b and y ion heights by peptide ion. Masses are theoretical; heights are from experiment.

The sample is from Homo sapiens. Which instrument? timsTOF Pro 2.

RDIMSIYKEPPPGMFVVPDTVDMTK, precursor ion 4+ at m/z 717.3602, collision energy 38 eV
379.201 27 <y3>, 385.219 25 <b3>, 453.715 25 <y8^2>, 494.228 30 <y4>
503.250 41 <y9^2>, 516.260 39 <b4>, 568.792 21 <b9^2>, 593.296 21 <y5>
603.292 39 <b5>, 617.318 32 <b10^2>, 694.344 16 <y6>, 716.376 37 <b6>
742.882 100 <b13^2>, 808.402 68 <b14^2>, 809.371 17 <y7>, 817.402 29 <y15^2>
879.439 23 <b7>, 881.936 22 <b15^2>, 906.424 92 <y8>, 931.471 52 <b16^2>
1005.492 20 <y9>, 1104.561 17 <y10>, 1136.577 11 <b9>, 1137.568 30 <b20^2>
1439.691 6 <y13>

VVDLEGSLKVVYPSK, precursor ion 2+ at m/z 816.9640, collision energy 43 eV
234.145 51 <y2>, 314.171 49 <b3>, 331.198 53 <y3>, 427.255 45 <b4>
494.261 100 <y4>, 556.298 7 <b5>, 593.329 25 <y5>, 692.398 58 <y6>
700.351 41 <b7>, 813.435 31 <b8>, 820.493 30 <y7>, 933.577 40 <y8>
941.530 22 <b9>, 1020.609 63 <y9>, 1040.599 31 <b10>, 1077.630 24 <y10>
1139.667 5 <b11>, 1206.673 50 <y11>, 1302.730 25 <b12>, 1319.757 24 <y12>
1434.784 14 <y13>

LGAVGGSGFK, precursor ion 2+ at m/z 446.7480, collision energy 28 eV
242.150 47 <b3>, 341.218 45 <b4>, 351.203 21 <y3>, 438.235 38 <y4>
495.256 34 <y5>, 552.278 100 <y6>, 651.346 82 <y7>, 722.383 63 <y8>
779.405 52 <y9>